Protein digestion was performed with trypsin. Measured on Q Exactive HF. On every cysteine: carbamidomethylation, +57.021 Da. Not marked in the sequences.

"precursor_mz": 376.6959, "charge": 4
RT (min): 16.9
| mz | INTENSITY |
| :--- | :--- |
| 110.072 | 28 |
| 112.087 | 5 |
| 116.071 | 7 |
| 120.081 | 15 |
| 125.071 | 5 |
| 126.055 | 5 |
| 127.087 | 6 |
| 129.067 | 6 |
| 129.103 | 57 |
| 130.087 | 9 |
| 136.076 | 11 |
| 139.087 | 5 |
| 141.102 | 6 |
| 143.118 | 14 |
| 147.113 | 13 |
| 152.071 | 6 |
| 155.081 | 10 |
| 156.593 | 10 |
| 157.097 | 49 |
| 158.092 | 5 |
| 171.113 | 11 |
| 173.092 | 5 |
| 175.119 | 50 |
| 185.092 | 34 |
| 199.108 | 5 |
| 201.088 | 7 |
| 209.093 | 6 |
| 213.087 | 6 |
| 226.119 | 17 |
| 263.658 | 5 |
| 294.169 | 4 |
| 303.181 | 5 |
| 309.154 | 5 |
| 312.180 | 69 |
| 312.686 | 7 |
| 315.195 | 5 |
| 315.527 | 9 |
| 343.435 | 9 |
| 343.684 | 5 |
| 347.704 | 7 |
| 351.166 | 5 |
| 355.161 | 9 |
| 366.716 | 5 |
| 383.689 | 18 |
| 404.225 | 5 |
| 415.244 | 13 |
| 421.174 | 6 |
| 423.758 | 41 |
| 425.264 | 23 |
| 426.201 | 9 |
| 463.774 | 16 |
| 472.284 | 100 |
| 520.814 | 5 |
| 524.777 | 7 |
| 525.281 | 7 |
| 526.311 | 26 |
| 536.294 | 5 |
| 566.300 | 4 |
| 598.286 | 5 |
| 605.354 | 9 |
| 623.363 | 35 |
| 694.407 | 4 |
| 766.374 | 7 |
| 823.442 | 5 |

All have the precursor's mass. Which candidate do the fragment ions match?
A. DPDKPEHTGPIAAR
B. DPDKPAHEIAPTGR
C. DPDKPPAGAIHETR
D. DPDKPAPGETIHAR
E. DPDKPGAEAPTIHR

Option E. Ion matches (b and y): 3 for A, 3 for B, 3 for C, 3 for D and 12 for E.

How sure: 99%
What each peak is:
- Imm-H, 110.072
- Imm-R-NH3, 112.087
- y2(2+), 156.593
- y1-NH3, 158.092
- y1, 175.119
- a2, 185.092
- b2, 213.087
- internal PGA, 226.119
- y4(2+), 263.658
- y2-H2O, 294.169
- y5-H2O(2+), 303.181
- y2, 312.180
- y6(2+), 347.704
- internal PGAE, 355.161
- y3, 425.264
- internal PGAEA, 426.201
- y10(2+), 524.777
- y10(2+) 13C, 525.281
- y4, 526.311
- y5-H2O, 605.354
- y5, 623.363
- y6, 694.407
- y7, 823.442